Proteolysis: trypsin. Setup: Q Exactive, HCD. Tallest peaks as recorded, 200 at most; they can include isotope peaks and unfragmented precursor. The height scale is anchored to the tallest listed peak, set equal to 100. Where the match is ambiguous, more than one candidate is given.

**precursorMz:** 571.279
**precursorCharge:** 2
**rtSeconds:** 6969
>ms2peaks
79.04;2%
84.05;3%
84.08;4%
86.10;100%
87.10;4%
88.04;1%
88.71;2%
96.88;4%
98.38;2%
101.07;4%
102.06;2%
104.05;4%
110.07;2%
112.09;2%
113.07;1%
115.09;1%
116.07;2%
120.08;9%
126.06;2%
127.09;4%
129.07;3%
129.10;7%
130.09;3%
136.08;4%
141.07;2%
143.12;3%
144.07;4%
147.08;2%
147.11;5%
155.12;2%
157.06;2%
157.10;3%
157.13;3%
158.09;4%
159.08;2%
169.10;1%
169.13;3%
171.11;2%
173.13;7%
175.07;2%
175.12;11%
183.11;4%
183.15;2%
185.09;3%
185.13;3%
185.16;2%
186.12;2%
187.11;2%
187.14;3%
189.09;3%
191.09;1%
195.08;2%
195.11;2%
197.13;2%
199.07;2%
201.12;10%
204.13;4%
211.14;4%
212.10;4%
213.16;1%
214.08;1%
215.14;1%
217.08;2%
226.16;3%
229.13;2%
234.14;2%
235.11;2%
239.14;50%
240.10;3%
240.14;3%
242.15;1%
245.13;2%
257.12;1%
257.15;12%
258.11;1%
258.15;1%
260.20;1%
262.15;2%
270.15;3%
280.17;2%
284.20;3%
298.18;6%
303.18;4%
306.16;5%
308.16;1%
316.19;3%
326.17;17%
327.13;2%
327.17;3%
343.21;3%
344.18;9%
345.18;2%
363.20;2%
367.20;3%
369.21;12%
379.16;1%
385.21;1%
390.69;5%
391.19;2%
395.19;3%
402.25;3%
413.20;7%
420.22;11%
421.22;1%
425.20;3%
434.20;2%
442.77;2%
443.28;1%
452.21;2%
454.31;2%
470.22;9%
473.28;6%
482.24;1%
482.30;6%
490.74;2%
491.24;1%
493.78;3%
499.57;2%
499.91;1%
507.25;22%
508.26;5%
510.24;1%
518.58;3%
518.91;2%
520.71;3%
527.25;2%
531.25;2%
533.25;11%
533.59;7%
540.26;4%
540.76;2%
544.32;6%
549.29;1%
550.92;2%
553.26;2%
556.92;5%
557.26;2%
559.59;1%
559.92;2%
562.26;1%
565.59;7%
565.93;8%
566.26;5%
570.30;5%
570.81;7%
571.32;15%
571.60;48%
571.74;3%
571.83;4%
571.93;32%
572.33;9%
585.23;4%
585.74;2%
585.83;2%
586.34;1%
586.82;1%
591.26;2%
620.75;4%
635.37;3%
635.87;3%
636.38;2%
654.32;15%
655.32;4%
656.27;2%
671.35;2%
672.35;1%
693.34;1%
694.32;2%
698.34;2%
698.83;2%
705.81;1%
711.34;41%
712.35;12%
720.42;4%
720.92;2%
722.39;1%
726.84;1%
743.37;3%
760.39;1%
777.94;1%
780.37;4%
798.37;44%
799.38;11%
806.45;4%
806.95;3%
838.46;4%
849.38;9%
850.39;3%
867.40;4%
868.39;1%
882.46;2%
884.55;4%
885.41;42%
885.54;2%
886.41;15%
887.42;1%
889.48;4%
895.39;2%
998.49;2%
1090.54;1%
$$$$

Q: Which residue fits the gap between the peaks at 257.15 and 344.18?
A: The spacing of 87.03 matches serine (S), whose residue mass is 87.03.

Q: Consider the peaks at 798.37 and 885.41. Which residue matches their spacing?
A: The difference is 87.04, which corresponds to serine (S), residue mass 87.03.

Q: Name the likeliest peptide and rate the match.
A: [Acetyl]-TLSSGFSGTSR (almost certain, 99%)

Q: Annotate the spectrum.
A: 86.10 [immonium L/I]; 239.14 [b2-H2O]; 798.37 [y8]; 885.41 [y9]; 711.34 [y7]; 507.25 [y5]; 326.17 [b3-H2O]; 886.41 [y9 isotope]; 654.32 [y6]; 712.35 [y7 isotope]; 257.15 [b2]; 799.38 [y8 isotope]; 420.22 [y4]; 175.12 [y1]; 201.12 [internal LS]; 120.08 [immonium F]; 344.18 [b3]; 470.22 [b5-H2O]; 173.13 [internal LS-CO]; 413.20 [b4-H2O]; 390.69 [y8-H2O²⁺]; 508.26 [y5 isotope]; 183.11 [internal LS-H2O]; 867.40 [y9-H2O]; 655.32 [y6 isotope]; 144.07 [b1]; 158.09 [y1-NH3]; 780.37 [y8-H2O]; 87.10 [immonium L/I isotope]; 316.19 [a3]; 189.09 [internal TS]; 240.14 [b2-H2O isotope]; 327.17 [b3-H2O isotope]; 262.15 [y2]; 157.06 [internal SS-H2O]; 175.07 [internal SS]; 159.08 [internal GT]; 363.20 [y3]; 434.20 [y9-H2O²⁺]; 391.19 [y8-H2O²⁺ isotope]; 147.08 [internal SS-CO]; 490.74 [y10-H2O²⁺]; 245.13 [y2-NH3]; 112.09 [immonium R-NH3]; 116.07 [a1]; 998.49 [y10]; 141.07 [internal GT-H2O]; 235.11 [internal FS]; 694.32 [y7-NH3]; 345.18 [b3 isotope]; 421.22 [y4 isotope]; 868.39 [y9-H2O isotope]; 887.42 [y9 2nd isotope]; 491.24 [y10-H2O²⁺ isotope]; 258.15 [b2 isotope]; 379.16 [internal SSGF]

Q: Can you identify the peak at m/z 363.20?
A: m/z 363.20 represents y3, namely the last 3 residues (TSR), charge 1+.

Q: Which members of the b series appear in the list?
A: b1, b2 and b3.